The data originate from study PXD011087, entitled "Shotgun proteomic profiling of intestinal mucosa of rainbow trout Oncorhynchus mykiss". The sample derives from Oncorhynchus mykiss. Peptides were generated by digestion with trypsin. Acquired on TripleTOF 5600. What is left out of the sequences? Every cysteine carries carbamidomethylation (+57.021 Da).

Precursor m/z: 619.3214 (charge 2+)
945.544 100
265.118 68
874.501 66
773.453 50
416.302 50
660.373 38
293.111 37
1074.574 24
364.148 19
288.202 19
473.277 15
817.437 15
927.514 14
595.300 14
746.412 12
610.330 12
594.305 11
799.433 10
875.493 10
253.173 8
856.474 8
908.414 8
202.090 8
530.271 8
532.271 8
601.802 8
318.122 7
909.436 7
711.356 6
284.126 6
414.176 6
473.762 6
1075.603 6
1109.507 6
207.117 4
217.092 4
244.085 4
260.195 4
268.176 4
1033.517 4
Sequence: YEATLEDLRK
Confidence in the match: 0.99
Lower-ranked matches: none
Formula: C54H88N14O19
Theoretical neutral mass: 1236.6350 Da
Precursor mass error: -5.5 ppm
Matched intensity: 71%
Bond coverage: 6 of 9
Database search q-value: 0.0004
Fragment assignments: 265.118 = a2, 293.111 = b2, 364.148 = b3, 416.302 = y3, 473.277 = y8++, 610.330 = prec-H2O++, 660.373 = y5, 773.453 = y6, 856.474 = y7-H2O, 874.501 = y7, 927.514 = y8-H2O, 945.544 = y8, 1074.574 = y9